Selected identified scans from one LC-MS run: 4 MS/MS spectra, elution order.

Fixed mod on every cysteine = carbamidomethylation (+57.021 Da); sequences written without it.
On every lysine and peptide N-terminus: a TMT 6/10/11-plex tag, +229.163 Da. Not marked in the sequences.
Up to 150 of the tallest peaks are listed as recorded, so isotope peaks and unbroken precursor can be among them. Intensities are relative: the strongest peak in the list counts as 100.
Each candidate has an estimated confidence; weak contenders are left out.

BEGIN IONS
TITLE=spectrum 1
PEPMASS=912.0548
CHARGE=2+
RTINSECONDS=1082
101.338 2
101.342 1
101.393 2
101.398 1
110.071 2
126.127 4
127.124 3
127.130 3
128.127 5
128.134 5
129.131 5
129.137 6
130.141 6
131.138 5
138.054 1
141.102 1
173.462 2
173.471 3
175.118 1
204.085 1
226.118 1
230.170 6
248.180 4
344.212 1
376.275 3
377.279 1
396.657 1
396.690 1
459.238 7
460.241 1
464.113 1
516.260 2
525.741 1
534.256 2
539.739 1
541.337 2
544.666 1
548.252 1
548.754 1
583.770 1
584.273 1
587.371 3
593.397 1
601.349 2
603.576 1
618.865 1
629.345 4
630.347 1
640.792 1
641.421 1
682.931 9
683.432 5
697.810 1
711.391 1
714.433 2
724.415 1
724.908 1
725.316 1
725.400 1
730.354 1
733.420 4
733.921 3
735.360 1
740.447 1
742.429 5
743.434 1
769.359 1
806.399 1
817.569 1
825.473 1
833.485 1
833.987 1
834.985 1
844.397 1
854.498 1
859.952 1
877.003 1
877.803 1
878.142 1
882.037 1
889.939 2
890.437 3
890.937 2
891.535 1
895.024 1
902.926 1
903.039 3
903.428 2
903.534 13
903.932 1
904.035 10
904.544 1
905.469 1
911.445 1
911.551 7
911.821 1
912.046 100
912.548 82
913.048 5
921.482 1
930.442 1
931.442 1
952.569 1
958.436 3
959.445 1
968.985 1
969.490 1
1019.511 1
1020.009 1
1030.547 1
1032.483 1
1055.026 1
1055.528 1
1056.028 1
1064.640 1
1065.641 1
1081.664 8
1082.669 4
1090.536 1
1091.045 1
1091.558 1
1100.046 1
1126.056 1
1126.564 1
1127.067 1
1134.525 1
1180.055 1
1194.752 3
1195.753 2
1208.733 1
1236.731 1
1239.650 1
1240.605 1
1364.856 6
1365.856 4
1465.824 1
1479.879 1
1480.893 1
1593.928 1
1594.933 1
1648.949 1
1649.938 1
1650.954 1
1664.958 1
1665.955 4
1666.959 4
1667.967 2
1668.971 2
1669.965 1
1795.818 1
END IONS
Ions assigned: 126.127 -> tag reporter, 127.124 -> tag reporter, 127.130 -> tag reporter, 128.127 -> tag reporter, 128.134 -> tag reporter, 129.131 -> tag reporter, 129.137 -> tag reporter, 130.141 -> tag reporter, 131.138 -> tag reporter, 230.170 -> tag ion, 344.212 -> b1, 376.275 -> y1, 377.279 -> y1 iso1, 459.238 -> b2, 460.241 -> b2 iso1, 516.260 -> b3, 541.337 -> y7++, 587.371 -> y3, 601.349 -> a4, 618.865 -> b9++, 629.345 -> b4, 630.347 -> b4 iso1, 682.931 -> y10++, 683.432 -> y10++ iso1, 714.433 -> a5, 724.415 -> b11++, 725.400 -> b5-NH3, 740.447 -> y11++, 742.429 -> b5, 743.434 -> b5 iso1, 854.498 -> y5-NH3, 903.039 -> p-H2O++, 903.534 -> p-NH3++, 904.035 -> p-NH3++ iso1, 904.544 -> p-NH3++ iso2, 912.046 -> p++, 912.548 -> p++ iso1, 913.048 -> p++ iso2, 952.569 -> b7, 1064.640 -> y7-NH3, 1065.641 -> y7-NH3 iso1, 1081.664 -> y7, 1082.669 -> y7 iso1, 1194.752 -> y8, 1195.753 -> y8 iso1, 1208.733 -> a9, 1236.731 -> b9, 1364.856 -> y10, 1365.856 -> y10 iso1, 1479.879 -> y11, 1480.893 -> y11 iso1
Proposed sequence: NDGILPLQRPNK
How sure: highly likely
Elemental formula: C75[13C]8H141N21[15N]2O22 | Precursor mass error: +6.6 ppm

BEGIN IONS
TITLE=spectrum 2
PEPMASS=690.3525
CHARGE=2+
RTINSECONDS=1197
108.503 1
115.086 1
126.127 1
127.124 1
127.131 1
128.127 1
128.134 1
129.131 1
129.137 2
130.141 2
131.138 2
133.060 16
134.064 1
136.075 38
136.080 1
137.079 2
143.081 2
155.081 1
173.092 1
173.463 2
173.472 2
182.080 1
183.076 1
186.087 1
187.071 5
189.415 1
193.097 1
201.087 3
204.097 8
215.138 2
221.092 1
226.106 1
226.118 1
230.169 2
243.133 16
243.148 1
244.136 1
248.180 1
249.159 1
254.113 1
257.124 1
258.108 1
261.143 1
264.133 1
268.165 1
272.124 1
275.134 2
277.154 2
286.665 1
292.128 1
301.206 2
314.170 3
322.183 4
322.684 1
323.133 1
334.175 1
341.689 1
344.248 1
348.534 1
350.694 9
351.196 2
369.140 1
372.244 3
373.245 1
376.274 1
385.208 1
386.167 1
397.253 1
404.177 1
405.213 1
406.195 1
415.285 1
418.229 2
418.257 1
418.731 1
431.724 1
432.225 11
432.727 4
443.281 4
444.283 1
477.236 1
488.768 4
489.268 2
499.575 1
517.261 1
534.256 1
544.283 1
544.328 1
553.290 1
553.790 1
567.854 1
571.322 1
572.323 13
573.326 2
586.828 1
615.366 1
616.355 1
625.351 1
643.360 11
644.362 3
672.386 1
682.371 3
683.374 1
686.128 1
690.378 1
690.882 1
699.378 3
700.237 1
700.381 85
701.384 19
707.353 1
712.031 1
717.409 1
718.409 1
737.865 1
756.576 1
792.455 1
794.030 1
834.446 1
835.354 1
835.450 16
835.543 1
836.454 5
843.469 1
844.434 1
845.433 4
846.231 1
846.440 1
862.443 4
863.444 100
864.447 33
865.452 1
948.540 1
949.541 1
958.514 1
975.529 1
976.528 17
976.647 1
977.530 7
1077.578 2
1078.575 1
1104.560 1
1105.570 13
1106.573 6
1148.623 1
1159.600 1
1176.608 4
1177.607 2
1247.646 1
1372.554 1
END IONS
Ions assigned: 115.086 -> int. AA-CO, 126.127 -> tag reporter, 127.124 -> tag reporter, 127.131 -> tag reporter, 128.127 -> tag reporter, 128.134 -> tag reporter, 129.131 -> tag reporter, 129.137 -> tag reporter, 130.141 -> tag reporter, 131.138 -> tag reporter, 133.060 -> y1, 134.064 -> y1 iso1, 136.075 -> Y immonium, 137.079 -> Y immonium iso1, 143.081 -> int. AA, 173.092 -> int. AE-CO, 183.076 -> int. AE-H2O, 186.087 -> y2-H2O, 187.071 -> y2-NH3, 193.097 -> int. GY-CO, 201.087 -> int. AE, 204.097 -> y2, 215.138 -> int. LE-CO, 221.092 -> int. GY, 230.169 -> tag ion, 243.133 -> int. LE, 244.136 -> int. LE iso1, 249.159 -> int. YL-CO, 254.113 -> int. AAE-H2O, 257.124 -> y3-H2O, 258.108 -> y3-NH3, 272.124 -> int. AAE, 275.134 -> y3, 277.154 -> int. YL, 292.128 -> int. AGY, 301.206 -> b1, 314.170 -> int. LEA, 334.175 -> int. GYL, 344.248 -> a2, 372.244 -> b2, 373.245 -> b2 iso1, 385.208 -> int. LEAA, 386.167 -> y4-H2O, 404.177 -> y4, 405.213 -> int. AGYL, 406.195 -> int. YLE, 415.285 -> a3, 443.281 -> b3, 444.283 -> b3 iso1, 477.236 -> int. YLEA, 517.261 -> y5, 544.328 -> a4, 572.323 -> b4, 573.326 -> b4 iso1, 615.366 -> a5, 625.351 -> b5-H2O, 643.360 -> b5, 644.362 -> b5 iso1, 672.386 -> a6, 682.371 -> b6-H2O, 683.374 -> b6-H2O iso1, 700.381 -> b6, 701.384 -> b6 iso1, 835.450 -> a7, 836.454 -> a7 iso1, 845.433 -> b7-H2O, 846.440 -> b7-H2O iso1, 863.444 -> b7, 864.447 -> b7 iso1, 865.452 -> b7 iso2, 958.514 -> b8-H2O, 976.528 -> b8, 977.530 -> b8 iso1, 1077.578 -> a9, 1078.575 -> a9 iso1, 1105.570 -> b9, 1106.573 -> b9 iso1, 1176.608 -> b10, 1177.607 -> b10 iso1, 1247.646 -> b11
Proposed sequence: AAAEAGYLEAAN
How sure: almost certain
Elemental formula: C57[13C]4H95N14[15N]O21 | Precursor mass error: -2.0 ppm

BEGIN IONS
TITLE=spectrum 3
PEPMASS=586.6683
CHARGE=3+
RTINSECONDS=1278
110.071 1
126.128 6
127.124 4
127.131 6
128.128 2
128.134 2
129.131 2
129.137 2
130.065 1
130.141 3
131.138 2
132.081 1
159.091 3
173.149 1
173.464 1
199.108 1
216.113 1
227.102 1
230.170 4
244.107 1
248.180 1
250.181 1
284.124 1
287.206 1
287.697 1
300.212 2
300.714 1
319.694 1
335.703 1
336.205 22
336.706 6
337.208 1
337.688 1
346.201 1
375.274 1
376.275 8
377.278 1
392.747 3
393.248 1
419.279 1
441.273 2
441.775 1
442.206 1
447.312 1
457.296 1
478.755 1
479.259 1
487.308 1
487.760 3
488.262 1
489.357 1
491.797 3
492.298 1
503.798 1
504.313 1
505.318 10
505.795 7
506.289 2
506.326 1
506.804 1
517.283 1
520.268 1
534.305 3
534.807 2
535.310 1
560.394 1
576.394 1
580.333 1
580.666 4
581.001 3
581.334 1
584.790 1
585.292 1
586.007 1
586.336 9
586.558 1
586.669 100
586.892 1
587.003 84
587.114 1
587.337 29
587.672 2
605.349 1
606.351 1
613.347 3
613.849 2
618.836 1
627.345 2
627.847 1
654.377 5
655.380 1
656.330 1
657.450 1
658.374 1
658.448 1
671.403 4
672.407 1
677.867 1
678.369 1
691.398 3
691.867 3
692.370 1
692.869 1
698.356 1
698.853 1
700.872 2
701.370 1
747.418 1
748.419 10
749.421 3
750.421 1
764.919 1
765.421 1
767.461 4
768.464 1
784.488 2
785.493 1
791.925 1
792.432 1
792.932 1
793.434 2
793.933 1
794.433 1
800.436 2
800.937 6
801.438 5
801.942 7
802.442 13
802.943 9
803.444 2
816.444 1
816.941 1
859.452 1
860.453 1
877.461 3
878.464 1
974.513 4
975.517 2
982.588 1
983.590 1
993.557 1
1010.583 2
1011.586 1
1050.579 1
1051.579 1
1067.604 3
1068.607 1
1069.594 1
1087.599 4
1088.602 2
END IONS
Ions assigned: 126.128 -> tag reporter, 127.124 -> tag reporter, 127.131 -> tag reporter, 128.128 -> tag reporter, 128.134 -> tag reporter, 129.131 -> tag reporter, 129.137 -> tag reporter, 130.141 -> tag reporter, 131.138 -> tag reporter, 159.091 -> W immonium, 199.108 -> int. PE-CO, 216.113 -> int. GW-CO, 227.102 -> int. PE, 230.170 -> tag ion, 244.107 -> int. GW, 250.181 -> b2++, 284.124 -> int. PEG, 336.205 -> b4++, 336.706 -> b4++ iso1, 337.208 -> b4++ iso2, 337.688 -> y3-NH3++, 346.201 -> y3++, 376.275 -> y1, 377.278 -> y1 iso1, 392.747 -> b5++, 393.248 -> b5++ iso1, 441.273 -> b6++, 441.775 -> b6++ iso1, 478.755 -> y6-H2O++, 479.259 -> y6-H2O++ iso1, 487.308 -> y2-H2O, 487.760 -> y6++, 488.262 -> y6++ iso1, 505.318 -> y2, 505.795 -> b7++, 534.305 -> b8++, 534.807 -> b8++ iso1, 535.310 -> b8++ iso2, 580.666 -> p-H2O+++, 581.001 -> p-H2O+++ iso1, 581.334 -> p-H2O+++ iso2, 586.669 -> p+++, 587.003 -> p+++ iso1, 587.337 -> p+++ iso2, 587.672 -> p+++ iso3, 618.836 -> b9-NH3++, 627.345 -> b9++, 627.847 -> b9++ iso1, 654.377 -> b4-NH3, 655.380 -> b4-NH3 iso1, 671.403 -> b4, 672.407 -> b4 iso1, 691.398 -> y3, 691.867 -> b10++, 692.370 -> b10++ iso1, 692.869 -> b10++ iso2, 748.419 -> y4, 749.421 -> y4 iso1, 750.421 -> y4 iso2, 767.461 -> b5-NH3, 768.464 -> b5-NH3 iso1, 784.488 -> b5, 785.493 -> b5 iso1, 859.452 -> y5-H2O, 860.453 -> y5-H2O iso1, 877.461 -> y5, 878.464 -> y5 iso1, 974.513 -> y6, 975.517 -> y6 iso1, 982.588 -> a7, 983.590 -> a7 iso1, 993.557 -> b7-NH3, 1010.583 -> b7, 1011.586 -> b7 iso1, 1050.579 -> b8-NH3, 1051.579 -> b8-NH3 iso1, 1067.604 -> b8, 1068.607 -> b8 iso1, 1069.594 -> y7-H2O, 1087.599 -> y7, 1088.602 -> y7 iso1
Proposed sequence: LRGDLPEGWEK
How sure: almost certain
Elemental formula: C74[13C]8H130N18[15N]2O22 | Precursor mass error: -2.7 ppm

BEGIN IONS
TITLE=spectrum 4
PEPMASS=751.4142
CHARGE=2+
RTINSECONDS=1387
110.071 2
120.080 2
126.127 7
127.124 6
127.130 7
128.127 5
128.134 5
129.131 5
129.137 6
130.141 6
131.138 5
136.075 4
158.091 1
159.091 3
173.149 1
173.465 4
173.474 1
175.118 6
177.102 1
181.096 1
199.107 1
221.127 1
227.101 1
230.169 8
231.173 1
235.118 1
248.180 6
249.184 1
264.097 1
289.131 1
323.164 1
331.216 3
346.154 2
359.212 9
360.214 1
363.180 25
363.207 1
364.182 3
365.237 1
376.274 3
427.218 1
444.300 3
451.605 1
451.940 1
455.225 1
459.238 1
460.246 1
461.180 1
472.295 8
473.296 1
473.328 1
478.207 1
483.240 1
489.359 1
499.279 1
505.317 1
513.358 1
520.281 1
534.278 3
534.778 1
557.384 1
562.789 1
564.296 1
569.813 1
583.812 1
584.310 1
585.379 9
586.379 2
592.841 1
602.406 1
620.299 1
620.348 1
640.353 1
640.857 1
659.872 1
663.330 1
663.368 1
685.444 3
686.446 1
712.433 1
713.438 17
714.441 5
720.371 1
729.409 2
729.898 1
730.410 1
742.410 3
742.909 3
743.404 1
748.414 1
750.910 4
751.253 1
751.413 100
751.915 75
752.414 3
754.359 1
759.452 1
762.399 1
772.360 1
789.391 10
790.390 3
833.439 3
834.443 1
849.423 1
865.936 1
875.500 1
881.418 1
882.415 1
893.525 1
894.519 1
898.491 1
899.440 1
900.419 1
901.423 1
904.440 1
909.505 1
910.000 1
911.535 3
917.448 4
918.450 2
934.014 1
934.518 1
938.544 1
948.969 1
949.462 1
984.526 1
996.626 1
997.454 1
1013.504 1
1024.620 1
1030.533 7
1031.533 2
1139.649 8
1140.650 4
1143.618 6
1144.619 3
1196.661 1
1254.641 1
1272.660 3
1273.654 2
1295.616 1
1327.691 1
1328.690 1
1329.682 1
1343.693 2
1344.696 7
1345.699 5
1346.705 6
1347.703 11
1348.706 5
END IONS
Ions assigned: 126.127 -> tag reporter, 127.124 -> tag reporter, 127.130 -> tag reporter, 128.127 -> tag reporter, 128.134 -> tag reporter, 129.131 -> tag reporter, 129.137 -> tag reporter, 130.141 -> tag reporter, 131.138 -> tag reporter, 158.091 -> y1-NH3, 175.118 -> y1, 181.096 -> int. PT-H2O, 199.107 -> int. PT, 230.169 -> tag ion, 231.173 -> tag ion iso1, 289.131 -> y2-NH3, 331.216 -> a1, 346.154 -> y3-NH3, 359.212 -> b1, 360.214 -> b1 iso1, 363.180 -> y3, 364.182 -> y3 iso1, 427.218 -> int. PTID, 444.300 -> a2, 461.180 -> y4-NH3, 472.295 -> b2, 473.296 -> b2 iso1, 478.207 -> y4, 557.384 -> a3, 585.379 -> b3, 586.379 -> b3 iso1, 685.444 -> a4, 686.446 -> a4 iso1, 713.438 -> b4, 714.441 -> b4 iso1, 742.410 -> p-H2O++, 742.909 -> p-H2O++ iso1, 743.404 -> p-H2O++ iso2, 751.413 -> p++, 751.915 -> p++ iso1, 752.414 -> p++ iso2, 772.360 -> y7-NH3, 789.391 -> y7, 790.390 -> y7 iso1, 893.525 -> b6-H2O, 899.440 -> y8-H2O, 900.419 -> y8-NH3, 901.423 -> y8-NH3 iso1, 911.535 -> b6, 917.448 -> y8, 918.450 -> y8 iso1, 996.626 -> a7, 1013.504 -> y9-NH3, 1024.620 -> b7, 1030.533 -> y9, 1031.533 -> y9 iso1, 1139.649 -> b8, 1140.650 -> b8 iso1, 1143.618 -> y10, 1144.619 -> y10 iso1, 1196.661 -> b9
Proposed sequence: EILQPTIDGMR
How sure: almost certain
Elemental formula: C62[13C]4H113N16[15N]O20S | Precursor mass error: -2.3 ppm

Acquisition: Material from Thermochaetoides thermophila was analysed. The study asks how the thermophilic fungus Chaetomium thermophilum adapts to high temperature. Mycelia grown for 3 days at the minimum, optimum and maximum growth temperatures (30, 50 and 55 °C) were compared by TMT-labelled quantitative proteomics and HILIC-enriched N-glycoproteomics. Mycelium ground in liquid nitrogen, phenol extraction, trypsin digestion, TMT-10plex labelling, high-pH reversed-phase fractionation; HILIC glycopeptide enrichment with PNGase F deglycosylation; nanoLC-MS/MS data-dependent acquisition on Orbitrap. Experimental condition: strain: CGMCC 3.17990; material: mycelium; medium: CCM medium; time: 3 days growth; temperature: 30, 50 and 55 °C mixed in one TMT set; fraction: 1. Digestion was done with trypsin. Instrument: Q Exactive Plus (fragmentation by HCD).